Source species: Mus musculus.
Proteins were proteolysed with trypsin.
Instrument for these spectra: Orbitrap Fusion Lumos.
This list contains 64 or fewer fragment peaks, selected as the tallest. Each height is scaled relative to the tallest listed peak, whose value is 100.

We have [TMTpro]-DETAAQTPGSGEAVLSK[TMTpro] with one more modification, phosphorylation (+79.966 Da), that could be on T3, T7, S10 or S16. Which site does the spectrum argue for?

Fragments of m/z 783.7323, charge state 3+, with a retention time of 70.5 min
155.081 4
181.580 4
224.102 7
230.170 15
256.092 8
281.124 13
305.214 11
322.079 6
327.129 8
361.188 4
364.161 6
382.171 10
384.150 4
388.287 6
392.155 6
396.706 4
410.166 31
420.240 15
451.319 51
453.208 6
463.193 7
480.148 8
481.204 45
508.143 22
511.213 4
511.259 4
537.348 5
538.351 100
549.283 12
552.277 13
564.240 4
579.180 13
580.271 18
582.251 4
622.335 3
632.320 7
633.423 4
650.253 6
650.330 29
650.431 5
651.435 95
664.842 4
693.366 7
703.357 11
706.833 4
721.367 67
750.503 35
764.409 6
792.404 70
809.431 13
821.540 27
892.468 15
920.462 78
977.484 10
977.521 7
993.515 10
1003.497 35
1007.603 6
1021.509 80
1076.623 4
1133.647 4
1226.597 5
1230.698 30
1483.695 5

The site is S10, that is, [TMTpro]-DETAAQTPGS[Phospho]GEAVLSK[TMTpro]. Checked against y10^2+ at 664.842 and b7 at 1021.509: S10 fits, no fit for T7. Take y2 at 538.351, y3 at 651.435 and y4 at 750.503: this evidence fits S10 and not S16. Putting the modification on S10 matches b5 at 792.404, b6 at 920.462 and b7 at 1021.509; putting it on T3 does not.

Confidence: 0.99
Labelled peaks: y1 451.319; y2 538.351; y3 651.435; y4 750.503; y5 821.540; y7 1007.603; y10^2+ 664.842; b1 420.240; b2 549.283; b3 650.330; b4 721.367; b5 792.404; b6 920.462; b7 1021.509; y3-18 633.423; y8-98 1076.623; y9-98 1133.647; y10-98 1230.698; b3-18 632.320; b4-18 703.357; b7-18 1003.497; a3 622.335; a5 764.409; a6 892.468; a7 993.515; internal PG 155.081; internal PGS[Phospho] 322.079; internal PGS[Phospho]GE 508.143; internal PGS[Phospho]GEA 579.180; intact tag 305.214